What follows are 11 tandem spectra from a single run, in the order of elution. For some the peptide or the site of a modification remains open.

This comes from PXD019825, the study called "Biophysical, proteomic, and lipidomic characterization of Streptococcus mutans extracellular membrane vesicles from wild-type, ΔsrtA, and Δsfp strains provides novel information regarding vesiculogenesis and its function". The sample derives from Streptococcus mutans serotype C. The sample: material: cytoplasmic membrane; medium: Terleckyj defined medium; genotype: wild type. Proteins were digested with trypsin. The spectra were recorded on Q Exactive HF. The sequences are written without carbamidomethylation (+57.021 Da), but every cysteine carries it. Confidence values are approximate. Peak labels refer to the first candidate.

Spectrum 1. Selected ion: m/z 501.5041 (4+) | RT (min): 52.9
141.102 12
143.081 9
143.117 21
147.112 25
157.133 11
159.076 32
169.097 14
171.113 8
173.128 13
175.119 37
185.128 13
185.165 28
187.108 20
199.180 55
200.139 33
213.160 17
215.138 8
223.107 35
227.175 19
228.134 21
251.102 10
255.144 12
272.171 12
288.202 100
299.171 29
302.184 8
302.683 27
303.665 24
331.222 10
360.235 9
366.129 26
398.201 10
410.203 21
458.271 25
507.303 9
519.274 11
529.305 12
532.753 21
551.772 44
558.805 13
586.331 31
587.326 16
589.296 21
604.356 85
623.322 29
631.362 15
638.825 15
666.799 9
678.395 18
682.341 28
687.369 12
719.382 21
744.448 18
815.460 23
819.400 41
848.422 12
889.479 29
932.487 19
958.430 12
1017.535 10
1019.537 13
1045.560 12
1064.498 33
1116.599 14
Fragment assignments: y1 = 175.119, y2 = 288.202, y5 = 678.395, y6 = 815.460, y8 = 1019.537, y10^2 = 623.322, b2 = 171.113, b3 = 228.134, b5-H2O = 398.201, a2 = 143.117, a3 = 200.139
Best hit: VAGTSVENPEGFHFKDLR
P(correct): 90%
Alternatives: -
Formula: C89H135N25O28 | Explained intensity: 22% | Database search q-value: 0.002 | Neutral mass: 2001.987 Da

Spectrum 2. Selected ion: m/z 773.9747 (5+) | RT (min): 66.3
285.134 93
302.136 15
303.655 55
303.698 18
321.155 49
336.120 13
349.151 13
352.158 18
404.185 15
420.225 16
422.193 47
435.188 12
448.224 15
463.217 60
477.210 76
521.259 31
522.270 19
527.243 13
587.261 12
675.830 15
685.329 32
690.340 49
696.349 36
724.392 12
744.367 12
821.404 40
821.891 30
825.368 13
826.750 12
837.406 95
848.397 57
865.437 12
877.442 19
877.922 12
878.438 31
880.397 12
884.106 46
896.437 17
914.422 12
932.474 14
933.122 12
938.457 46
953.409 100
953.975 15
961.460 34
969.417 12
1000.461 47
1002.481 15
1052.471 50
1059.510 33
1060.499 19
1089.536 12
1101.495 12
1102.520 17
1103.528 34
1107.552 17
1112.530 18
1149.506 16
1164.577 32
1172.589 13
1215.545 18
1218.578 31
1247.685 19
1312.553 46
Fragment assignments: y6 = 696.349, y10 = 1107.552, y11 = 1164.577, y13^2 = 675.830, y14^2 = 744.367, y16^2 = 821.404, y17^2 = 877.922, y23^3 = 826.750, y25^3 = 884.106, y26^3 = 938.457, b2 = 285.134, b3 = 422.193, b4 = 521.259, b8 = 953.409, b8^2 = 477.210, b9 = 1052.471, b10 = 1215.545, b19^2 = 1112.530, b3-H2O = 404.185, b19-H2O^2 = 1103.528, int TAE = 302.136, int YGD = 336.120, int VYGD = 435.188, int PLREDL = 724.392
Best hit: FHHVSTDEVYGDLPLREDLPGHGEGPGEKFTAETK isolated at M+1
P(correct): 90%
Alternatives: -
Formula: C171H254N46O57 | Explained intensity: 44% | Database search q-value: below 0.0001 | Neutral mass: 3864.837 Da (M+1 peak)

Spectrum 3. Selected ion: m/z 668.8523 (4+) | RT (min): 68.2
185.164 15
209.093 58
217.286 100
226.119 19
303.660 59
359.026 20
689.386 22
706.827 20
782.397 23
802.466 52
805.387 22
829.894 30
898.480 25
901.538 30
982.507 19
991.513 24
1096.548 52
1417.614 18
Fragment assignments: y6 = 689.386, y7 = 802.466, y8 = 901.538, b13^2 = 706.827, b15^2 = 829.894, b2-NH3 = 226.119
Best hit: NKPTFTPHTDTGDFVIVIN[Deamidated]AEKVK
P(correct): 50%
Alternatives: -
Neutral mass: 2671.380 Da

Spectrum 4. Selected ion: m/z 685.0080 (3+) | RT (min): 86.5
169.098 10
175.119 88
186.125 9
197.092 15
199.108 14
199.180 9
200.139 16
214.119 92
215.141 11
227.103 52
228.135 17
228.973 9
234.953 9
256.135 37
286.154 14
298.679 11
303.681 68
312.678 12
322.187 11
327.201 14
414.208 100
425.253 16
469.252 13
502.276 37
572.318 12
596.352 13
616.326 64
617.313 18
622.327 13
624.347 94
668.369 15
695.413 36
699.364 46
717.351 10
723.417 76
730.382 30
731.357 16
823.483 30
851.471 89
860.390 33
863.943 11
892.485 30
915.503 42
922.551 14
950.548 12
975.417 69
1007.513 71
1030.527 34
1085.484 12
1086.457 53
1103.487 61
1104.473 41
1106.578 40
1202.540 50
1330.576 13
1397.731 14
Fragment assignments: y1 = 175.119, y2 = 322.187, y3 = 469.252, y4 = 616.326, y5 = 731.357, y6 = 860.390, y7 = 975.417, y8 = 1103.487, y9 = 1202.540, b2 = 286.154, b3 = 414.208, b4^2 = 256.135, b5 = 624.347, b5^2 = 312.678, b6 = 723.417, b7 = 851.471, b8 = 950.548, y8-H2O = 1085.484, y8-NH3 = 1086.457, a5 = 596.352, a7 = 823.483, a8 = 922.551, int VQ-CO = 200.139, int VQ = 228.135, int VQV = 327.201
Best hit: REQPLVQVQDEDFFFR
P(correct): 75%
Alternatives: -
Neutral mass: 2052.002 Da

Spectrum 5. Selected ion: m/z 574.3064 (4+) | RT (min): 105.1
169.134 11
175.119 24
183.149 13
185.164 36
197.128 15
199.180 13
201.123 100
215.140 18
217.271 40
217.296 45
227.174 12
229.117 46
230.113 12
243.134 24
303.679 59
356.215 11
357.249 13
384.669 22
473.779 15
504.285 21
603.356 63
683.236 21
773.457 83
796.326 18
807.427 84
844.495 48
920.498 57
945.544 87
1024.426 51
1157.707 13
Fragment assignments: y1 = 175.119, y4 = 504.285, y5 = 603.356, y7 = 773.457, y8 = 844.495, y9 = 945.544, y11 = 1157.707, b6 = 683.236, b7 = 796.326, b9 = 1024.426, int TAG = 230.113, int ELL = 356.215
Best hit: SN[Deamidated]DNHNIVELLVTAGIVNSKR
P(correct): 50%
Alternatives: SNDNHN[Deamidated]IVELLVTAGIVNSKR, probability 25%; SNDN[Deamidated]HNIVELLVTAGIVNSKR, probability 20%
Same sequence; the site is what is uncertain.
Neutral mass: 2293.196 Da

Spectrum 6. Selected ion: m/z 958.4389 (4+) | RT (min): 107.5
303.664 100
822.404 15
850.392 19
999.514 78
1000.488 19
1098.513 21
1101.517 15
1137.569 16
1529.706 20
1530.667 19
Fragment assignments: y8 = 999.514, y12 = 1529.706, y16^2 = 1000.488, y18^2 = 1101.517, b8 = 850.392, b10 = 1098.513, b14 = 1530.667, a8 = 822.404
Best hit: GKSEGDYITFTDTDVN[Deamidated]SLDEIDMFHPTYTYINK
P(correct): 25%
Alternatives: GKSEGDYITFTDTDVNSLDEIDMFHPTYTYIN[Deamidated]K, probability 15%; GKSEGDYITFTDTDVNSLDEIDMFHPTYTYINK isolated at M+1, probability 10%
Neutral mass: 3829.726 Da

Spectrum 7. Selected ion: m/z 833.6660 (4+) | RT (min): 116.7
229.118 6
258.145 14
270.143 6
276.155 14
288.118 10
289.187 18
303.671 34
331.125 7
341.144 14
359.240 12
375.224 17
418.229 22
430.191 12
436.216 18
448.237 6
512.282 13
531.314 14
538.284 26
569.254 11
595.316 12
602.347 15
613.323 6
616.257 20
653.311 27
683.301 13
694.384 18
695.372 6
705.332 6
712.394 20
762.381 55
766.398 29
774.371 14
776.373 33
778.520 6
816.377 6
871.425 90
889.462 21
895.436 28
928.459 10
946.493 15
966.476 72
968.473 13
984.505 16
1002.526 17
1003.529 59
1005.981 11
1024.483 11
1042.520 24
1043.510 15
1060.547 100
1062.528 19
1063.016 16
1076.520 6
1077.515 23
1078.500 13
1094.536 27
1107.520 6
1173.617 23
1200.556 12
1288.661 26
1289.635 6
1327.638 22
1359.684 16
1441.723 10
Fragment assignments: y2 = 276.155, y3 = 375.224, y4 = 538.284, y5 = 653.311, y6 = 766.398, y7 = 895.436, y8 = 966.476, y9 = 1094.536, b10 = 1200.556, b12 = 1441.723, b17^2 = 1005.981, b18^2 = 1063.016, b27^3 = 1062.528, y2-H2O = 258.145, y9-H2O = 1076.520, y9-NH3 = 1077.515, y10-H2O^2 = 595.316, b3-H2O = 270.143, int SAE = 288.118
Best hit: ISSAEFWIEHLKPEN[Deamidated]IDNLQAEIDYVEK
P(correct): 65%
Alternatives: ISSAEFWIEHLKPENIDN[Deamidated]LQAEIDYVEK, probability 10%; ISSAEFWIEHLKPENIDNLQAEIDYVEK isolated at M+1, probability 10%
Neutral mass: 3330.635 Da

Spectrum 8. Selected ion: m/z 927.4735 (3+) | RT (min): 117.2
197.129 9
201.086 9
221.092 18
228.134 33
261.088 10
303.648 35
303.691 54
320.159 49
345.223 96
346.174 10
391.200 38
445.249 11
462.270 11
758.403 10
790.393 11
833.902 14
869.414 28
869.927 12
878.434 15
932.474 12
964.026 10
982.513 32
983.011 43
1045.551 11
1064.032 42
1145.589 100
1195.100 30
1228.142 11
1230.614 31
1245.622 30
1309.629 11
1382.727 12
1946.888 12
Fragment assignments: y3 = 345.223, y14^2 = 790.393, y15^2 = 833.902, y16^2 = 869.414, y18^2 = 982.513, y19^2 = 1064.032, y20^2 = 1145.589, y21^2 = 1195.100, y22^2 = 1230.614, b2 = 221.092, b3 = 320.159, b4 = 391.200, int EA = 201.086, int NL = 228.134, y18^2 isotope = 983.011
Best hit: YGVAVYYIIASSEASSNLQRFDGIR isolated at M+1
P(correct): 90%
Alternatives: -
Formula: C125H191N33O39 | Explained intensity: 67% | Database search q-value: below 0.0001 | Neutral mass: 2779.399 Da (M+1 peak)

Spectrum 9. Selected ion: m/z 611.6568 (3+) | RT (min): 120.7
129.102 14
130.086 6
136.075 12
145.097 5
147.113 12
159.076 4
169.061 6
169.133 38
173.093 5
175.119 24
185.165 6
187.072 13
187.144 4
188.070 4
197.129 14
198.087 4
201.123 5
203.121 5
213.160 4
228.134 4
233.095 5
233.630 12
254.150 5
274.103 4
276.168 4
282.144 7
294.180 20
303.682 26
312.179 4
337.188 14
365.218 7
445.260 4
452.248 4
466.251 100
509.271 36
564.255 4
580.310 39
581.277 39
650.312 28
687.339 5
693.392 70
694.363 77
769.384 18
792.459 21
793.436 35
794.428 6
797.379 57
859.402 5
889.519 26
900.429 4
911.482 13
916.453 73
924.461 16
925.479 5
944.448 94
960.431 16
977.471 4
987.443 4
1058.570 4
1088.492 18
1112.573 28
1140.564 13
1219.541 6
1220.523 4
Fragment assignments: y1 = 147.113, y2 = 294.180, y3 = 365.218, y4 = 452.248, y5 = 509.271, y6 = 580.310, y7 = 693.392, y8 = 792.459, y9 = 889.519, y9^2 = 445.260, b2 = 173.093, b6 = 650.312, b7 = 797.379, b8 = 944.448, b10 = 1140.564, y1-H2O = 129.102, y1-NH3 = 130.086, y2-H2O = 276.168, y6-NH3^2 = 282.144, a2 = 145.097, a7 = 769.384, a8 = 916.453, a10 = 1112.573
Best hit: ATINVEFFPVLAGSAFK and a sodium ion in place of a proton (+21.982 Da), position not fixed by the fragments
P(correct): 90%
Alternatives: -
Neutral mass: 1831.949 Da

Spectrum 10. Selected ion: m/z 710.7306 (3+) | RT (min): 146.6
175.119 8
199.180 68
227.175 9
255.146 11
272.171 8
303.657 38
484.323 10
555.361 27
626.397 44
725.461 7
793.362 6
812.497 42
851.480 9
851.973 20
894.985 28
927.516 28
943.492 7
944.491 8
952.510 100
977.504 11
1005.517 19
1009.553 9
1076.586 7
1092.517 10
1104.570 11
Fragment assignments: y1 = 175.119, y2 = 272.171, y4 = 484.323, y5 = 555.361, y6 = 626.397, y7 = 725.461, y8 = 812.497, y9 = 927.516, y17^2 = 851.480, y18^2 = 894.985, y19^2 = 952.510, b2 = 227.175, b8 = 793.362, b10 = 1005.517, b11 = 1104.570, y2-NH3 = 255.146, y10-NH3 = 1009.553, y19-H2O^2 = 943.492, a2 = 199.180, a11 = 1076.586
Best hit: LIDSGAVDLVVVDSVAALVPR and a sodium ion in place of a proton (+21.982 Da), position not fixed by the fragments
P(correct): 90%
Alternatives: -
Neutral mass: 2129.170 Da

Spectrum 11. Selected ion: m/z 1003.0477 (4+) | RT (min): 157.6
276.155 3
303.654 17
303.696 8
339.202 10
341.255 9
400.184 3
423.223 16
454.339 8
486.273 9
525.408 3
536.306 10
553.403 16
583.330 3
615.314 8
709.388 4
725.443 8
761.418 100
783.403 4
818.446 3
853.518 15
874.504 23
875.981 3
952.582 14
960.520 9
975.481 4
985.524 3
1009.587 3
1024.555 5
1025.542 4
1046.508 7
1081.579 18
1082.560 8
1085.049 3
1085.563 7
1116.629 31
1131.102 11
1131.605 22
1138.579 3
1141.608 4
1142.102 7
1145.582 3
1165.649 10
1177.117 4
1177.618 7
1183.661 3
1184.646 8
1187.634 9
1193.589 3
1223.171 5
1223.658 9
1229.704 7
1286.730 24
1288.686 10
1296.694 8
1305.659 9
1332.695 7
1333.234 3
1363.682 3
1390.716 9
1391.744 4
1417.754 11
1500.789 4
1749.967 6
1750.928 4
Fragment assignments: -
Best hit: not identified
Neutral mass: 4008.162 Da